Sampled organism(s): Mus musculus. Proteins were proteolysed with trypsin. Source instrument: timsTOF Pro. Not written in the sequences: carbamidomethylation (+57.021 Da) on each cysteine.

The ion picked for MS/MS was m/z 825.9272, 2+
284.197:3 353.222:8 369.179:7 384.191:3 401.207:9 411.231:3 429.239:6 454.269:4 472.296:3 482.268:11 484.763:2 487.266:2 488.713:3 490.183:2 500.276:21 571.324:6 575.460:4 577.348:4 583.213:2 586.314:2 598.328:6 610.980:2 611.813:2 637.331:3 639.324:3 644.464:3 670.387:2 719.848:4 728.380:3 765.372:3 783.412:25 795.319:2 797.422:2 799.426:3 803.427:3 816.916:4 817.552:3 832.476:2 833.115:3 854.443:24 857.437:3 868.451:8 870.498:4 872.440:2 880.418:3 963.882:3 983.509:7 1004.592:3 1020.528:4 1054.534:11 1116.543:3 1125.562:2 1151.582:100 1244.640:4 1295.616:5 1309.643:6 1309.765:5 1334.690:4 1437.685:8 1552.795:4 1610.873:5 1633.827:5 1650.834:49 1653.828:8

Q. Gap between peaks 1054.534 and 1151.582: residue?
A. The match is proline (P): gap 97.048, residue mass 97.053.

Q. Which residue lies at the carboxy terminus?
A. Arginine, written R.

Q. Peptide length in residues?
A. Its length is 16 residues.

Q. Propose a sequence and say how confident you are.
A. VLESAPAEAPDGLEPR
Probability: 99%
Other contenders: none close

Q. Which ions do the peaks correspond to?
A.
  1151.582 y11
  783.412 y7
  854.443 y8
  500.276 b5
  1054.534 y10
  482.268 b5-H2O
  401.207 internal-LESA
  868.451 b9
  369.179 internal-APAE
  1309.643 y13
  571.324 y5
  429.239 b4
  816.916 prec-H2O(2+)
  719.848 y14(2+)
  384.191 y3-NH3
  411.231 b4-H2O
  611.813 y12(2+)
  797.422 b8

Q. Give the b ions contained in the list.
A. b4, b5, b8 and b9.

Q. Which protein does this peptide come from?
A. Rap guanine nucleotide exchange factor (GEF) 6 (Rapgef6, Q5NCJ1), residues 1466 to 1481.